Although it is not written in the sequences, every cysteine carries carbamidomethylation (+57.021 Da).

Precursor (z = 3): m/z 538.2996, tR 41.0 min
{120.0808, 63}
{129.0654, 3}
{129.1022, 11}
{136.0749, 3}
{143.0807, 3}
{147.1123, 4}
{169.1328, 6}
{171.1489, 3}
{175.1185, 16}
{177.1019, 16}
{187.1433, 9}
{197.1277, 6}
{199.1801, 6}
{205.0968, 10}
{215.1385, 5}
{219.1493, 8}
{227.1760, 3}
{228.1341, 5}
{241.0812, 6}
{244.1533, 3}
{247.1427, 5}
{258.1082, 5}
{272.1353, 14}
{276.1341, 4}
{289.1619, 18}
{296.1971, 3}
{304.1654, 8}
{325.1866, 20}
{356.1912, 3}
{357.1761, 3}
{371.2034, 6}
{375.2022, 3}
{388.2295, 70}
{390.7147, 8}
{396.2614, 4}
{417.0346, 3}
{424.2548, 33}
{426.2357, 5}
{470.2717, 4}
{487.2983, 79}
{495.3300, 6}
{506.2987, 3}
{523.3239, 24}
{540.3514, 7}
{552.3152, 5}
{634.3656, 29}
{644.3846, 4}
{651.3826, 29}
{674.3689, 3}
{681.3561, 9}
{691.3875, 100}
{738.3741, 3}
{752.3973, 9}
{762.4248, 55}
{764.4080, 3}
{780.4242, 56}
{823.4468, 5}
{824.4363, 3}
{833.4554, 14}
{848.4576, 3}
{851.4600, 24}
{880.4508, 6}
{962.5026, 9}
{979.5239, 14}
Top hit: VPVQVQEAAGFVVNR (0.98)
PTMs: none; Elemental formula: C72H117N21O21; Error: +2.3 ppm; Explained intensity: 88%; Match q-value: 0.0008; Protein: 3-hydroxybutyryl-CoA dehydrogenase (HMP0721_1665, E6MHW0); Position in protein: 174-188; Order not shown by the fragments: V1-P2
Annotation:
  175.1185 y1
  289.1619 y2
  388.2295 y3
  487.2983 y4
  244.1533 y4++
  634.3656 y5
  691.3875 y6
  762.4248 y7
  833.4554 y8
  962.5026 y9
  197.1277 b2
  296.1971 b3
  424.2548 b4
  523.3239 b5
  651.3826 b6
  780.4242 b7
  851.4600 b8
  979.5239 b10
  272.1353 y2-NH3
  371.2034 y3-NH3
  470.2717 y4-NH3
  506.2987 b5-NH3
  169.1328 a2
  396.2614 a4
  495.3300 a5
  129.0654 int. AG
  143.0807 int. AA
  177.1019 int. GF-CO
  205.0968 int. GF
  219.1493 int. FV-CO
  228.1341 int. VQ
  247.1427 int. FV
  258.1082 int. QE
  276.1341 int. AGF
  304.1654 int. GFV
  325.1866 int. PVQ
  356.1912 int. QVQ
  357.1761 int. VQE
  375.2022 int. AGFV
  552.3152 int. PVQVQ
  681.3561 int. PVQVQE
  120.0808 imm(F)

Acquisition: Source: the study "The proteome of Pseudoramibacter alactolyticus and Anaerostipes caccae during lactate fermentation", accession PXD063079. Species listed for the study: Anaerostipes caccae and Pseudoramibacter alactolyticus. Digest: trypsin. Fragmentation by HCD; spectra measured on Q Exactive.